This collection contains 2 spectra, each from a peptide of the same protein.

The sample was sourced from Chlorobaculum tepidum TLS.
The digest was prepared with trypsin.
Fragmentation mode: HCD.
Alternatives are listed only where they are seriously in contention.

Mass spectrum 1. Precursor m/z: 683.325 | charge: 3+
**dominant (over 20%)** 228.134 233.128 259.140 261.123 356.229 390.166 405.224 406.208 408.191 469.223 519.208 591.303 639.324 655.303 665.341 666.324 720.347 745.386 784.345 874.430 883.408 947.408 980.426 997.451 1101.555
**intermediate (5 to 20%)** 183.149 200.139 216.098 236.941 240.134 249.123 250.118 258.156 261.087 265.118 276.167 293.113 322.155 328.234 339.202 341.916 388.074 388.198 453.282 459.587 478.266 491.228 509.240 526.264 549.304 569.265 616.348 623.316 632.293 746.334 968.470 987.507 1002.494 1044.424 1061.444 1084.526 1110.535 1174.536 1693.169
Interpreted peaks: y4-CH4SO+ 591.303 | b7+ 874.430 | b3+ 356.229 | y4+ 655.303 | y5-CH4SO+ 720.347 | y6-CH4SO+ 883.408 | y5+ 784.345 | int PYEE 519.208 | y7-CH4SO+ 997.451 | y3+ 469.223 | y3-CH4SO+ 405.224 | int PYE 390.166 | b6+ 745.386 | b9+ 1101.555 | y6+ 947.408 | b5+ 616.348 | y7+ 1061.444 | int PYEELN 746.334 | y2-CH4SO+ 258.156 | int PYEEL 632.293 | b3-NH3+ 339.202 | y2+ 322.155 | y7-NH3+ 1044.424 | b8+ 987.507 | y8-CH4SO+ 1110.535 | b9-NH3+ 1084.526 | a3+ 328.234 | y8+ 1174.536 | b2-NH3+ 240.134 | b4+ 453.282
Top candidate: KQVPYEELNYEWFM(ox)R
Confidence: very high, 99%

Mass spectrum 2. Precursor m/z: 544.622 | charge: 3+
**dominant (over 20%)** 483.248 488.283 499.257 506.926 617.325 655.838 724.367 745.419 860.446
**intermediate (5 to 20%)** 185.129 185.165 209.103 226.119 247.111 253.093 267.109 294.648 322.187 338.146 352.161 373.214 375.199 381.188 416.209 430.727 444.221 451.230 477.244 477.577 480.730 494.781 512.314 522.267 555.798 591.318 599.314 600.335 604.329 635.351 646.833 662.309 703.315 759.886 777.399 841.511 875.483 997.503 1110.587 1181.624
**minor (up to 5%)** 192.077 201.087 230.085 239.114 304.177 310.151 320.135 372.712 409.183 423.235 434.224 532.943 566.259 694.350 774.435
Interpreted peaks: y12+++ 483.248 | y11++ 655.838 | y5+ 617.325 | y6+ 745.419 | y12++ 724.367 | y13+++ 506.926 | y7+ 860.446 | y4+ 488.283 | y8++ 499.257 | y10++ 591.318 | b4+ 451.230 | y11-H2O++ 646.833 | int AH 209.103 | y8+ 997.503 | y13++ 759.886 | b3+ 322.187 | int HE 267.109 | int AHE 338.146 | int HDK 381.188 | y3+ 375.199 | y10+ 1181.624 | b5+ 522.267 | y7++ 430.727 | b6+ 635.351 | b2+ 185.129 | y6++ 373.214 | b8++ 444.221 | y9++ 555.798 | y9+ 1110.587 | int HD 253.093 | y5-H2O+ 599.314 | b4++ 226.119 | int HE-CO 239.114 | int EA 201.087 | int AHE-H2O 320.135 | int AHEA 409.183 | a4+ 423.235 | b3-H2O+ 304.177
Top candidate: LAHEALHDKELAER
Confidence: very high, 99%

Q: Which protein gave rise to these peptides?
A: Enoyl-[acyl-carrier-protein] reductase [NADH] (fabI, Q8KFH6).

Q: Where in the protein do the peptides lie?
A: KQVPYEELNYEWFMR (107-121), LAHEALHDKELAER (270-283).

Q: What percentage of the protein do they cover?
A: The protein has 293 residues and they cover 29 of them (10%).